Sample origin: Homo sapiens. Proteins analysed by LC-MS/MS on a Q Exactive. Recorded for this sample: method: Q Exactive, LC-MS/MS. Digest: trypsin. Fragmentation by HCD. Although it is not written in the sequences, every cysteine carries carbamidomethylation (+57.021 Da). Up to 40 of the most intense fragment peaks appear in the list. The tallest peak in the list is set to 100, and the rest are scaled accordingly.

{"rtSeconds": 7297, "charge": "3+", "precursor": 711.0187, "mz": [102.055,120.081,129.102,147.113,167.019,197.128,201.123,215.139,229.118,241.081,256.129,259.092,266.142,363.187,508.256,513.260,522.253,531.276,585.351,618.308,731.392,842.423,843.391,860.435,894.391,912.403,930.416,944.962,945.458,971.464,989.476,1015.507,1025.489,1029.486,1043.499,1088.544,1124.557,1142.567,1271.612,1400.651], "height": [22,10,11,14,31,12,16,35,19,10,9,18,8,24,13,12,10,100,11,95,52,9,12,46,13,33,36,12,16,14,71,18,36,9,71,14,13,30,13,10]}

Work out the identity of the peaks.
a(1) at 102.055 | y(1)-18 at 129.102 | y(1) at 147.113 | internal-SL at 201.123 | a(2) at 215.139 | internal-IN(deam) at 229.118 | internal-EE-18 at 241.081 | internal-SPA at 256.129 | internal-EE at 259.092 | y(5)^2+ at 266.142 | y(3) at 363.187 | b(9)^2+ at 522.253 | y(5) at 531.276 | y(6) at 618.308 | y(7) at 731.392 | y(8)-18 at 842.423 | b(7) at 843.391 | y(8) at 860.435 | b(8)-18 at 912.403 | b(8) at 930.416 | y(17)^2+ at 944.962 | y(17)^2+ M+1 at 945.458 | y(9)-18 at 971.464 | y(9) at 989.476 | a(9) at 1015.507 | b(9)-18 at 1025.489 | b(9) at 1043.499 | y(10) at 1088.544 | b(10)-18 at 1124.557 | b(10) at 1142.567 | b(11) at 1271.612 | b(12) at 1400.651

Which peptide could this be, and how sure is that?
EIN(deam)AREESLVEELSPASEK - 0.99

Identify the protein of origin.
Bcl-2-like protein 13 (BCL2L13, Q9BXK5), residues 413 to 431.

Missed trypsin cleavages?
The chain stayed uncut after R5, which makes 1.